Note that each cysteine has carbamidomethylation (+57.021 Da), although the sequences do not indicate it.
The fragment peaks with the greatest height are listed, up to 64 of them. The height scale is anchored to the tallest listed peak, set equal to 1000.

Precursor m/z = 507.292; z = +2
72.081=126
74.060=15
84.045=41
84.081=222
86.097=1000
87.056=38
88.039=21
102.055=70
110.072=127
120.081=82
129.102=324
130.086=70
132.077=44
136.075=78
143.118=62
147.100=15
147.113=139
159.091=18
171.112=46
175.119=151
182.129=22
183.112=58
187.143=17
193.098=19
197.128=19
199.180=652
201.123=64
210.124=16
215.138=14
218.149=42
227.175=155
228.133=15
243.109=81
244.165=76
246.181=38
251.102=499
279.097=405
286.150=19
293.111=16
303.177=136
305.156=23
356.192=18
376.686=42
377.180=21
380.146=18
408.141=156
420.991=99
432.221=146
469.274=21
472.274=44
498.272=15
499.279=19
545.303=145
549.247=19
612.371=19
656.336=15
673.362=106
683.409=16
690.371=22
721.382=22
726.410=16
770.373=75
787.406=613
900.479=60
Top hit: IINQIEQR
ID confidence: firm, 99%
Other contenders: none close
Modifications: none
Formula: C43H76N14O14
Share of listed intensity explained: 51%
Backbone bonds with an ion: 6 of 7
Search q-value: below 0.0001
From protein: RING-type E3 ubiquitin transferase (100123630, A0A7M7IXW0)
Protein positions: 39-46
Taxon: Nasonia vitripennis
Assigned peaks:
72.081=126 [?]
74.060=15 [?]
84.045=41 [imm(E-H2O)]
84.081=222 [?]
86.097=1000 [imm(L/I)]
87.056=38 [imm(N)]
88.039=21 [?]
102.055=70 [imm(E)]
110.072=127 [?]
120.081=82 [?]
129.102=324 [?]
130.086=70 [?]
132.077=44 [?]
136.075=78 [?]
143.118=62 [?]
147.100=15 [?]
147.113=139 [?]
159.091=18 [?]
171.112=46 [?]
175.119=151 [y1]
182.129=22 [?]
183.112=58 [?]
187.143=17 [?]
193.098=19 [?]
197.128=19 [?]
199.180=652 [a2]
201.123=64 [?]
210.124=16 [?]
215.138=14 [?]
218.149=42 [?]
227.175=155 [b2]
228.133=15 [IN internal]
243.109=81 [NQ internal]
244.165=76 [?]
246.181=38 [?]
251.102=499 [?]
279.097=405 [?]
286.150=19 [y2-NH3]
293.111=16 [?]
303.177=136 [y2]
305.156=23 [?]
356.192=18 [INQ internal]
376.686=42 [?]
377.180=21 [?]
380.146=18 [?]
408.141=156 [?]
420.991=99 [?]
432.221=146 [y3]
469.274=21 [b4]
472.274=44 [?]
498.272=15 [?]
499.279=19 [?]
545.303=145 [y4]
549.247=19 [?]
612.371=19 [?]
656.336=15 [y5-NH3]
673.362=106 [y5]
683.409=16 [?]
690.371=22 [?]
721.382=22 [?]
726.410=16 [?]
770.373=75 [y6-NH3]
787.406=613 [y6]
900.479=60 [?]

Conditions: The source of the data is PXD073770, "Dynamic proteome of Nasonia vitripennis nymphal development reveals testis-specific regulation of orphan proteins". Taxon: Nasonia vitripennis. Protein cleavage by trypsin. Spectra were acquired on Q Exactive HF.